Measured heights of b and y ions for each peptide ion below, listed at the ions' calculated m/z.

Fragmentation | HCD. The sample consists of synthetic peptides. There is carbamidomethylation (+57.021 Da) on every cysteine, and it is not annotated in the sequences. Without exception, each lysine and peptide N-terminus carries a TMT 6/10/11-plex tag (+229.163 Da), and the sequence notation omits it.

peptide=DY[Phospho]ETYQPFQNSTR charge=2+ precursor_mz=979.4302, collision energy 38
175.119,57 (y(1))
276.167,17 (y(2))
345.197,84 (b(1))
363.199,30 (y(3))
477.242,25 (y(4))
605.300,20 (y(5))
717.269,42 (b(3))
752.369,7 (y(6))
818.317,33 (b(4))
849.421,100 (y(7))
977.480,21 (y(8))
981.380,37 (b(5))
1109.439,63 (b(6))
1140.543,11 (y(9))
1241.591,18 (y(10))
1353.560,7 (b(8))
1370.634,9 (y(11))
1613.663,6 (y(12))
1783.741,7 (b(12))

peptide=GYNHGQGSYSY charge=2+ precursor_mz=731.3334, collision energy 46
182.081,6 (y(1))
269.113,3 (y(2))
287.192,11 (b(1))
379.693,15 (b(5)++)
443.722,4 (b(6)++)
450.255,21 (b(2))
472.233,2 (b(7)++)
564.298,100 (b(3))
701.357,7 (b(4))
758.378,6 (b(5))

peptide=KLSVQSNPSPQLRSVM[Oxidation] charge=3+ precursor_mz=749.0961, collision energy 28
166.053,18 (y(1))
394.276,9 (b(3)++)
423.729,9 (y(7)++)
443.810,18 (b(4)++)
507.839,36 (b(5)++)
515.771,18 (y(9)++)
551.355,27 (b(6)++)
608.377,100 (b(7)++)
700.419,36 (b(9)++)
846.450,18 (y(7))
1030.535,27 (y(9))

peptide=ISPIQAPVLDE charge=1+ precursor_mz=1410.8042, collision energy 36
148.060,2 (y(1))
263.087,5 (y(2))
343.254,66 (b(1))
376.171,7 (y(3))
430.286,98 (b(2))
527.339,9 (b(3))
572.293,15 (y(5))
640.423,48 (b(4))
643.330,4 (y(6))
768.482,100 (b(5))
839.519,34 (b(6))
936.572,3 (b(7))
1035.640,5 (b(8))
1148.724,1 (b(9))
1263.751,2 (b(10))